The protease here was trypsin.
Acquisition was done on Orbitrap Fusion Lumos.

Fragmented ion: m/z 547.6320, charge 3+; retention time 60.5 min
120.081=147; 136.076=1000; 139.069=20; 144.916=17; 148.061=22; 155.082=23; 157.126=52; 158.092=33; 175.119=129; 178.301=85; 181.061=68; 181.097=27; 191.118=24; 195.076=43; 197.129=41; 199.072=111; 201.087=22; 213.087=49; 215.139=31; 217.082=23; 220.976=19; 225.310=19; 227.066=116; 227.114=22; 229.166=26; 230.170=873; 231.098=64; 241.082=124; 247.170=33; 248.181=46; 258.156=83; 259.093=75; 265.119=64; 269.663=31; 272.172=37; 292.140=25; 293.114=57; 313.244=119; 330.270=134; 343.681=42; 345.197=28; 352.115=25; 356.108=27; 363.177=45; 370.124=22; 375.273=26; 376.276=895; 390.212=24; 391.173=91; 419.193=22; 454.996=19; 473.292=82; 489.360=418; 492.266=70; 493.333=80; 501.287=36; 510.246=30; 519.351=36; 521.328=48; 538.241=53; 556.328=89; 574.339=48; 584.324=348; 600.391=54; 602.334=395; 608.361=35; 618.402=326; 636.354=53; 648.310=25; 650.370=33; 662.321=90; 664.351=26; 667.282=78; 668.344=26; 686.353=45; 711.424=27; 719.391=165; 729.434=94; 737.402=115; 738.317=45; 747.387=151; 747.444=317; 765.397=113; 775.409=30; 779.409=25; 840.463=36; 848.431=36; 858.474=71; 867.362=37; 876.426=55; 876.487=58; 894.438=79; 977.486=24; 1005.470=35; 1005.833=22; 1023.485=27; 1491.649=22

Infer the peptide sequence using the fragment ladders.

Since the precursor at m/z 547.6320 has charge 3+, its neutral mass is 1639.874 Da.

Starting from water plus a proton (19.018), the y series reads from the C-terminus:
y1 376.276: +357.258 = K(+229.16)
y2 489.360: +113.084 = L/I
y3 618.402: +129.042 = E
y4 747.444: +129.042 = E
y5 876.487: +129.043 = E
From: last y ion; to: whole peptide (MH+); difference: 764.39 = a gap (residues unknown)

b series (read from the N-terminus; start 1.007, a proton):
b ion 602.334: +601.327 = a gap (residues unknown)
b ion 765.397: +163.063 = Y
b ion 894.438: +129.041 = E
b ion 1023.485: +129.047 = E
Last b -> MH+ - H2O (whole peptide): 599.39 = a gap (residues unknown)

These singly charged ions give only part of the sequence: [601.327]YEEELK[+229.1629]. Read L as L or I.

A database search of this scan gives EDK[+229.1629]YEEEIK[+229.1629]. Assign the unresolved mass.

EDK[+229.1629] accounts for the 601.327 gap (calc. 601.327).
Whole peptide: calculated 1639.871 Da, measured 1639.874.

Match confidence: 99%
Peak assignments: 136.076 = Imm-Y | 376.276 = y1 | 230.170 = tag ion | 489.360 = y2 | 602.334 = b3 | 584.324 = b3-H2O | 618.402 = y3 | 747.444 = y4 | 747.387 = b4-H2O | 241.082 = internal EE-H2O | 227.066 = b2-H2O | 737.402 = a4 | 765.397 = b4 | 729.434 = y4-H2O | 473.292 = internal DK[+229.1629] | 493.333 = internal K[+229.1629]Y-CO | 894.438 = b5 | 259.093 = internal EE | 858.474 = y5-H2O | 265.119 = internal YE-CO | 231.098 = internal EE-CO | 876.487 = y5 | 293.114 = internal YE | 876.426 = b5-H2O | 600.391 = y3-H2O | 636.354 = internal DK[+229.1629]Y | 574.339 = a3 | 521.328 = internal K[+229.1629]Y | 1005.470 = b6-H2O | 650.370 = internal K[+229.1629]YE | 1023.485 = b6 | 779.409 = internal K[+229.1629]YEE | 217.082 = a2